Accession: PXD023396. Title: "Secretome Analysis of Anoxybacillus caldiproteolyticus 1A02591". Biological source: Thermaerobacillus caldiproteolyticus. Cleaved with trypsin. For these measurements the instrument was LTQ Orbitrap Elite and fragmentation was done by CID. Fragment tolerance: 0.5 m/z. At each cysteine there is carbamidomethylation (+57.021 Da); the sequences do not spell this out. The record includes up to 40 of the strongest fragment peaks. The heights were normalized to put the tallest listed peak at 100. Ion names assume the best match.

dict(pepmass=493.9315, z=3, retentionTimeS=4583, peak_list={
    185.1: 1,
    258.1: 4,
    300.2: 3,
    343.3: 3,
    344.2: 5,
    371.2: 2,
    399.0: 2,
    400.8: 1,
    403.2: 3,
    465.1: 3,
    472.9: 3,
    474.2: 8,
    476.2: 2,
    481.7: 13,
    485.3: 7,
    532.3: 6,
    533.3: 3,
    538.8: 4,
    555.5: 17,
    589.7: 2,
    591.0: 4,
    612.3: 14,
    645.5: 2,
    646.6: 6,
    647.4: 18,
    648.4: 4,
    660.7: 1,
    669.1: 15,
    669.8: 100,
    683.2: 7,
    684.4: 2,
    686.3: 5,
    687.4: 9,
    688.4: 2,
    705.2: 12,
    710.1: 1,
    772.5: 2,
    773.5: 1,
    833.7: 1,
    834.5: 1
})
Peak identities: 258.1 (b(3)), 371.2 (b(4)), 481.7 (y(10)-18^2+), 555.5 (y(11)^2+), 612.3 (y(12)^2+), 669.8 (y(13)^2+), 683.2 (y(7)), 705.2 (y(14)^2+)
Candidate peptides:
1. AADIELALDAAHAAK (good, 90%)
Mods: none
Molecular formula: C64H106N18O22
Calculated monoisotopic mass: 1478.7729 Da
Error: -0.2 ppm
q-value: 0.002
Source protein: Putative aldehyde dehydrogenase AldA (HNR31_001308, A0A7W0BY09)
Location: 55-69
Observed mass: 1478.773 Da
Order taken from the database: E5-L8, D9-K15